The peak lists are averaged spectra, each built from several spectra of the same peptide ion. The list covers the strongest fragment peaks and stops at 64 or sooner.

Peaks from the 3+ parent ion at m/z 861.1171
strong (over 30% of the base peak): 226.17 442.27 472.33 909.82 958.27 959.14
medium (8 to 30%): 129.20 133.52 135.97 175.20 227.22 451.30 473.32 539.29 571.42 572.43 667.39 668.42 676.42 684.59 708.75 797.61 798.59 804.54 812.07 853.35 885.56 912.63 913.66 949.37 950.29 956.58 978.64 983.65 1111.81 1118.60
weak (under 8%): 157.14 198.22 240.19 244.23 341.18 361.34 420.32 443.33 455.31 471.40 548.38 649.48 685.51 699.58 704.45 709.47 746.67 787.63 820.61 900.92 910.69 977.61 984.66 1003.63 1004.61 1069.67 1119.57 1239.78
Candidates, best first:
#1 TDPQPQPPPQQQQQADLIVPISR, probability 99%
Bond coverage: 12 of 22; Order taken from the database: T1-Q4, P8-Q12, P20-S22
Fragment assignments: 175.20 [y1], 472.33 [y4], 571.42 [y5], 797.61 [y7], 912.63 [y8], 983.65 [y9], 1111.81 [y10], 1239.78 [y11], 909.82 [y16²⁺], 958.27 [y17²⁺], 442.27 [b4], 539.29 [b5], 667.39 [b6], 157.14 [y1-H2O], 244.23 [y2-H2O], 455.31 [y4-NH3], 684.59 [y6 or y12²⁺], 949.37 [b17²⁺ or y17-H2O²⁺], 443.33 [b4 iso1], 473.32 [y4 iso1], 572.43 [y5 iso1], 668.42 [b6 iso1], 798.59 [y7 iso1], 913.66 [y8 iso1], 984.66 [y9 iso1]

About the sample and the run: Organism: Zea mays. Peptide fragmentation: HCD. Fragments were measured at unit resolution, so match them within 0.5 m/z.